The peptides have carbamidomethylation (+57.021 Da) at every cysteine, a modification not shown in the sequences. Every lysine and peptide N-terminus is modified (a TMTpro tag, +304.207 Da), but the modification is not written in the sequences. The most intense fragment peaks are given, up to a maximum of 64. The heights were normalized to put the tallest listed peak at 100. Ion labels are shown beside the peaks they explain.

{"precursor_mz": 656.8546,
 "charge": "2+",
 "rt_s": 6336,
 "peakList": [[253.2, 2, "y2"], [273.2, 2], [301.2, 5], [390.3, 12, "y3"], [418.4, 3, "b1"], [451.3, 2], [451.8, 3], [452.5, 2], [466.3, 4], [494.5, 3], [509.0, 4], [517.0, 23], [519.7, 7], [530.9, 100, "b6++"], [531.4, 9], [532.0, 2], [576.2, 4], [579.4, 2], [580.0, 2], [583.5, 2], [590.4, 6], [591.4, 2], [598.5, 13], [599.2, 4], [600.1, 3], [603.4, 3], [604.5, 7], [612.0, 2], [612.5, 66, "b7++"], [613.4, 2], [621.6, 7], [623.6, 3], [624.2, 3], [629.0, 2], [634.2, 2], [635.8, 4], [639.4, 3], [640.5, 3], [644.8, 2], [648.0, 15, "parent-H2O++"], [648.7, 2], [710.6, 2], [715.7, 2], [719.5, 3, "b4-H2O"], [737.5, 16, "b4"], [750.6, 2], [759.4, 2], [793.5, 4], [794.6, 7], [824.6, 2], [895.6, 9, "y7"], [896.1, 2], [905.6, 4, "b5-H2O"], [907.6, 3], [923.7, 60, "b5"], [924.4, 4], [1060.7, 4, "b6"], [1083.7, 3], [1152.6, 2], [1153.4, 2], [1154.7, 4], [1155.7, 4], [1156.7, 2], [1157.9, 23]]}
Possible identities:
1. LATFWHYA, near certain, 99%
Calculated monoisotopic mass: 1311.6936 Da
Precursor mass error: +0.8 ppm
Share of listed intensity explained: 57%
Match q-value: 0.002
Source protein: ATP synthase F(0) complex subunit g, mitochondrial (Atp5mg, Q9CPQ8)
Location: 27-34
Taxon: Mus musculus
Specificity: one end was not made by the enzyme
Order taken from the database: A2-F4

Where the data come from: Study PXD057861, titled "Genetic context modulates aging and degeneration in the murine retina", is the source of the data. Sample: Mus musculus. Experimental condition: material: retina; mixed conditions: nine mouse strains at 4, 12 and 18 months, both sexes, plus pooled carrier channel. The proteins underwent trypsin digestion. For these measurements the instrument was Orbitrap Eclipse and fragmentation was done by CID. Fragments were measured at unit resolution, so match them within 0.5 m/z.